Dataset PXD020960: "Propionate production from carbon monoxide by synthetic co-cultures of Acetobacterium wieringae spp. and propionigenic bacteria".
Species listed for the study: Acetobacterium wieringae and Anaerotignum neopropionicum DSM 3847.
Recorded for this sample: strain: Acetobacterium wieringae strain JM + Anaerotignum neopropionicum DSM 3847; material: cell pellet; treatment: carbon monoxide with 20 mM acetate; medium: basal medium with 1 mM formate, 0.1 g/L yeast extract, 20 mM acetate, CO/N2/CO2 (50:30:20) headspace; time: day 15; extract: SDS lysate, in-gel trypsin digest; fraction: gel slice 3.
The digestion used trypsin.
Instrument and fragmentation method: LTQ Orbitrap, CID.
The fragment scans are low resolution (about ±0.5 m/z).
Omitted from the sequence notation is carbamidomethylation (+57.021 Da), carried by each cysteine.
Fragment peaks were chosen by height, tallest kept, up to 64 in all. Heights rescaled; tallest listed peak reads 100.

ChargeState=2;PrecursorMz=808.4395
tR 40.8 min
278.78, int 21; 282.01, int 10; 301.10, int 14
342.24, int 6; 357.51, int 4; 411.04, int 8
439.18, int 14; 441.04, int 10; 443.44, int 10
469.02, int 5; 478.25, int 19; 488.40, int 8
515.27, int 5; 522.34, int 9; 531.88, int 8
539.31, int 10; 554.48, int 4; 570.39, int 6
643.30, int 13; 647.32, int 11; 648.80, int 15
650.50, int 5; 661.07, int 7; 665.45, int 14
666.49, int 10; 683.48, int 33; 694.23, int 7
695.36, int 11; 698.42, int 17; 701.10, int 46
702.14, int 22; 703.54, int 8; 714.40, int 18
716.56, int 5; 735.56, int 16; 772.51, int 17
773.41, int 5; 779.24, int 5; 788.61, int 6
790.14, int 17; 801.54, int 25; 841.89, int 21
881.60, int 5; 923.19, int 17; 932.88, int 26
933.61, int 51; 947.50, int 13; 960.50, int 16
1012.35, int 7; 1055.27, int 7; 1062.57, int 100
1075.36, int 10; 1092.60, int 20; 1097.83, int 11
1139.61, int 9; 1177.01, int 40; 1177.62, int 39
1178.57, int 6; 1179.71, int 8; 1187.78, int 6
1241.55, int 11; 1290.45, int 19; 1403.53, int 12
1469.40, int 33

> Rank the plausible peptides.
#1 VLLLDEPTSCLDLK	confident, 99%

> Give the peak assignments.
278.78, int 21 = ?; 282.01, int 10 = ?; 301.10, int 14 = ?
342.24, int 6 = ?; 357.51, int 4 = ?; 411.04, int 8 = ?
439.18, int 14 = b4+; 441.04, int 10 = ?; 443.44, int 10 = ?
469.02, int 5 = ?; 478.25, int 19 = ?; 488.40, int 8 = y4+
515.27, int 5 = ?; 522.34, int 9 = ?; 531.88, int 8 = y9++
539.31, int 10 = ?; 554.48, int 4 = b5+; 570.39, int 6 = ?
643.30, int 13 = ?; 647.32, int 11 = ?; 648.80, int 15 = ?
650.50, int 5 = ?; 661.07, int 7 = ?; 665.45, int 14 = b6-H2O+
666.49, int 10 = ?; 683.48, int 33 = b6+; 694.23, int 7 = ?
695.36, int 11 = ?; 698.42, int 17 = ?; 701.10, int 46 = ?
702.14, int 22 = ?; 703.54, int 8 = ?; 714.40, int 18 = ?
716.56, int 5 = ?; 735.56, int 16 = y6+; 772.51, int 17 = ?
773.41, int 5 = ?; 779.24, int 5 = ?; 788.61, int 6 = ?
790.14, int 17 = ?; 801.54, int 25 = ?; 841.89, int 21 = ?
881.60, int 5 = b8+; 923.19, int 17 = ?; 932.88, int 26 = ?
933.61, int 51 = y8+; 947.50, int 13 = ?; 960.50, int 16 = ?
1012.35, int 7 = ?; 1055.27, int 7 = ?; 1062.57, int 100 = y9+
1075.36, int 10 = ?; 1092.60, int 20 = ?; 1097.83, int 11 = ?
1139.61, int 9 = ?; 1177.01, int 40 = ?; 1177.62, int 39 = y10+
1178.57, int 6 = y10+ isotope; 1179.71, int 8 = ?; 1187.78, int 6 = ?
1241.55, int 11 = b11+; 1290.45, int 19 = y11+; 1403.53, int 12 = y12+
1469.40, int 33 = ?

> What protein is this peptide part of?
ABC transporter ATP-binding protein (fhuC, A0A1F2PD54, Acetobacterium wieringae), residues 156 to 169 (other genes whose proteins hold it: 1).

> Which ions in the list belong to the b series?
b4, b5, b6, b8 and b11.

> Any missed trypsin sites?
No missed cleavages.